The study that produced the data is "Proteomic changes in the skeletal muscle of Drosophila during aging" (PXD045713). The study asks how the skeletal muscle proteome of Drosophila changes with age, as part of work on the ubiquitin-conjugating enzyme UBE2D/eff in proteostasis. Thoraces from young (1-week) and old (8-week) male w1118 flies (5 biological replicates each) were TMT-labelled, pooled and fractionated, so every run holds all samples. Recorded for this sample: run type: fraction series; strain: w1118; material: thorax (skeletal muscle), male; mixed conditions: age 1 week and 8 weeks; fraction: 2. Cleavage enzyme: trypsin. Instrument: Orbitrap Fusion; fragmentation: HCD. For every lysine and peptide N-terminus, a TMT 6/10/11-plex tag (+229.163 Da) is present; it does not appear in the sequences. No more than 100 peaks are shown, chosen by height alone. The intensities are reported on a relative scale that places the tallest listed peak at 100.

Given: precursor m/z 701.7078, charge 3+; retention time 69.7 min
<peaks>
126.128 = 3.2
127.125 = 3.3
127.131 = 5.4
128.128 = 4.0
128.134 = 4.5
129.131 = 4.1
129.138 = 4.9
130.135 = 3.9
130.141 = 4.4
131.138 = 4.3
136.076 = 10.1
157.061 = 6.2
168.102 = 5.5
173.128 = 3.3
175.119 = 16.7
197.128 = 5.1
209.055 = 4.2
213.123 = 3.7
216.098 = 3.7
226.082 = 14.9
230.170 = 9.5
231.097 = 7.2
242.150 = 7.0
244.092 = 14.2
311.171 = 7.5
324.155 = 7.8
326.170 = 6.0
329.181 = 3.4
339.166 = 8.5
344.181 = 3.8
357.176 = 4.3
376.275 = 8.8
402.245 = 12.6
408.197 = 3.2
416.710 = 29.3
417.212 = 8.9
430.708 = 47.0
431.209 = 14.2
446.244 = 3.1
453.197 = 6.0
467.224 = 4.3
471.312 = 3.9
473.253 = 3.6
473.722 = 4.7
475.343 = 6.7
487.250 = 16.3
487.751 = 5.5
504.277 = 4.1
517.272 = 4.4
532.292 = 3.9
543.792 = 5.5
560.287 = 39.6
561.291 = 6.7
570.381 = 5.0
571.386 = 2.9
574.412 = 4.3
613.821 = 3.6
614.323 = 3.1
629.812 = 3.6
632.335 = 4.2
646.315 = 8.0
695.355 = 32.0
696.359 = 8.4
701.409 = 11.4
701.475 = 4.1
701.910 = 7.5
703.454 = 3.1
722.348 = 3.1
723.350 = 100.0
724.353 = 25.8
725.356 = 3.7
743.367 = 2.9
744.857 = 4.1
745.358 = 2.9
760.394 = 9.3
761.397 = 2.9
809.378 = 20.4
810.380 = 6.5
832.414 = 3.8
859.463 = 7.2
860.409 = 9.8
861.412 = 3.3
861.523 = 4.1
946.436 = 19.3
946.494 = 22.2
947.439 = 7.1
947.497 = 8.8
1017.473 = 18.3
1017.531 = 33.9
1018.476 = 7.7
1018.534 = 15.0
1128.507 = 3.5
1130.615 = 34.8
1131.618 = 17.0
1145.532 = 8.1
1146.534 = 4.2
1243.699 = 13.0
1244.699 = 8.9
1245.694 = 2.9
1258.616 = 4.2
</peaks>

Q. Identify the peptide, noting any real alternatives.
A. ESNYHLLASVQQSIER
Estimated probability: 99%

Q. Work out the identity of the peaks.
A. b4 (723.35), b5++ (430.71), b3 (560.29), y10 (1130.62), y9 (1017.53), a4 (695.36), b4 isotope (724.35), y8 (946.49), y10 isotope (1131.62), y1 (175.12), b6++ (487.25), y9 isotope (1018.53), b5++ isotope (431.21), y11 (1243.70), imm Y (136.08), b5 (860.41), whole tag (230.17), y6 (760.39), y11 isotope (1244.70), y8 isotope (947.50), a4 isotope (696.36), int(QSI-H2O) (311.17), y7 (859.46), b3 isotope (561.29), b6++ isotope (487.75), b7++ (543.79), reporter (127.13), reporter (129.14), reporter (128.13), reporter (130.14), reporter (131.14), y5 (632.34), y4 (504.28), reporter (129.13), reporter (128.13), reporter (130.14), a3 (532.29), a5 (832.41), b4 2nd isotope (725.36), int(QS) (216.10), b9-H2O++ (613.82), int(QSI) (329.18), reporter (127.13), b5 isotope (861.41), reporter (126.13), b9-H2O++ isotope (614.32), b2 (446.24), y11 2nd isotope (1245.69), y6-NH3 (743.37), y6 isotope (761.40)

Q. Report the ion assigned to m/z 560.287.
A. m/z 560.287 is identified as b3, representing the first 3 residues (ESN), charge 1+.

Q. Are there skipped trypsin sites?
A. Count: 0.

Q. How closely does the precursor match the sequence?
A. The calculated m/z equals 701.7059; accordingly, the error equals +2.7 ppm.

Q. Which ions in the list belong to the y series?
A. y1, y4, y5, y6, y7, y8, y9, y10 and y11.